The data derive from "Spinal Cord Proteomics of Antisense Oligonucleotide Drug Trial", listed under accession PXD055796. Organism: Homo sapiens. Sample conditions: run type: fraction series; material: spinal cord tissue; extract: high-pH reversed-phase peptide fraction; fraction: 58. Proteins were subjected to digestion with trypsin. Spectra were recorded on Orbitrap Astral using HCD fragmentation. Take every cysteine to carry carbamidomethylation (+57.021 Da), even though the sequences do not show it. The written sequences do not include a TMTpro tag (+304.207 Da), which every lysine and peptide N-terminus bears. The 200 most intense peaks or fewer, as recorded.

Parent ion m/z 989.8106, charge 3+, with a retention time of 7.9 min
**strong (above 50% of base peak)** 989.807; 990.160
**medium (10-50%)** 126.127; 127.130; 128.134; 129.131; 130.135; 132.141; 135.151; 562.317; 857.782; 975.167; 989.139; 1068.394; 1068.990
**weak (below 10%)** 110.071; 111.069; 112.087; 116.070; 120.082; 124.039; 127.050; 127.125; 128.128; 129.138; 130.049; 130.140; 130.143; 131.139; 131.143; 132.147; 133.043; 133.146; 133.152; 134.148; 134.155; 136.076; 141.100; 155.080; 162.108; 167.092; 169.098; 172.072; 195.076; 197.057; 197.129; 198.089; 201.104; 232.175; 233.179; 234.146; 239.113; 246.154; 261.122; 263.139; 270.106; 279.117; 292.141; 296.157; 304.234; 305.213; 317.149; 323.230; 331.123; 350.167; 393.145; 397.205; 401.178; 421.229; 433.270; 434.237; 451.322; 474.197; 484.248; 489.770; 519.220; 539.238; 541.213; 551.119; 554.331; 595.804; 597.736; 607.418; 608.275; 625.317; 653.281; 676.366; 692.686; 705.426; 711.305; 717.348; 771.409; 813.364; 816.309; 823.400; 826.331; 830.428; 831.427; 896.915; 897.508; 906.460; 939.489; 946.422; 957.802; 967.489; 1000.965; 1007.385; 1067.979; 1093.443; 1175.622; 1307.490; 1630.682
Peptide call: QENPGHPGGAGGGEQDFMSDLMK [90%]
Modified residues: only the fixed ones; Backbone bonds with an ion: 9 of 22; From protein: Amyloid beta A4 precursor protein-binding family B member 1-interacting protein (APBB1IP, Q7Z5R6); Residues: 634-656; Organism: Homo sapiens
Peaks accounted for:
- Imm-H, 110.07
- Imm-F, 120.08
- reporter ion, 126.13
- reporter ion, 127.13
- reporter ion, 127.13
- reporter ion, 128.13
- reporter ion, 128.13
- reporter ion, 129.13
- reporter ion, 129.14
- reporter ion, 130.14
- reporter ion, 130.14
- reporter ion, 130.14
- reporter ion, 131.14
- reporter ion, 131.14
- reporter ion, 132.14
- reporter ion, 132.15
- reporter ion, 133.15
- reporter ion, 133.15
- reporter ion, 134.15
- reporter ion, 134.16
- reporter ion, 135.15
- internal-GGG, 172.07
- internal-PGH, 292.14
- tag ion, 305.21
- b1, 433.27
- y1, 451.32
- b6(2+), 484.25
- b2, 562.32
- b10(2+), 625.32
- b3, 676.37
- b5, 830.43
- b5 isotope, 831.43
- b16(2+), 896.92
- y5, 897.51
- b6, 967.49
- y17(2+), 1000.97
- y7, 1175.62